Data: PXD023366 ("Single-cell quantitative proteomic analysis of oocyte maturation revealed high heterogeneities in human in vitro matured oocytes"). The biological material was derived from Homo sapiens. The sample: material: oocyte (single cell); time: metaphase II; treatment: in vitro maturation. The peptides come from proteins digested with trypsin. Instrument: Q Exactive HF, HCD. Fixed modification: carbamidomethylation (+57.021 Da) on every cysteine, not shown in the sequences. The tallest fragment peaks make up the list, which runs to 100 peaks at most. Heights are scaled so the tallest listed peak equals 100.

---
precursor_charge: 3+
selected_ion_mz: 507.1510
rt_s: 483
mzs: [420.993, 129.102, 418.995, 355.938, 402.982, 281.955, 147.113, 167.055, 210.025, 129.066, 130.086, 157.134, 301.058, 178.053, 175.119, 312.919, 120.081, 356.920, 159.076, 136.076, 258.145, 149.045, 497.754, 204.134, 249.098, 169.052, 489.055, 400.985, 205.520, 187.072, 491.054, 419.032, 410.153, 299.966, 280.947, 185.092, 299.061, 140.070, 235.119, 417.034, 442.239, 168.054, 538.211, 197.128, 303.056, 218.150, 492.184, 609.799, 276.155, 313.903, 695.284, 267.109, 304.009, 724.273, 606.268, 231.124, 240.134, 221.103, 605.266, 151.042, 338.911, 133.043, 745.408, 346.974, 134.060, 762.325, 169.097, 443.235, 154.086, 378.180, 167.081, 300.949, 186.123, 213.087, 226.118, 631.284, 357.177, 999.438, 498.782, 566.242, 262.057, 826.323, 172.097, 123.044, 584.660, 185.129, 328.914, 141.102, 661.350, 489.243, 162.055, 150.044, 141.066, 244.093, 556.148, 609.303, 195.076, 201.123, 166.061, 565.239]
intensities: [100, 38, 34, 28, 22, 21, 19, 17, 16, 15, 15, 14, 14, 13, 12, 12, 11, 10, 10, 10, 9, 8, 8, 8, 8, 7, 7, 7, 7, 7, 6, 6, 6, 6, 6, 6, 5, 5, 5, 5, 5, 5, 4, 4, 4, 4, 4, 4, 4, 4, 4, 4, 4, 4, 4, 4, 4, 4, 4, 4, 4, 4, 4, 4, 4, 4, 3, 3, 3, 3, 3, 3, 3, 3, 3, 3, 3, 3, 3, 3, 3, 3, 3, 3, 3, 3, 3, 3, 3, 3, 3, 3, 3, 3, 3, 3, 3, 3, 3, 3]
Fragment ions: -
Assignment: no reliable match
Precursor neutral mass: 1518.431 Da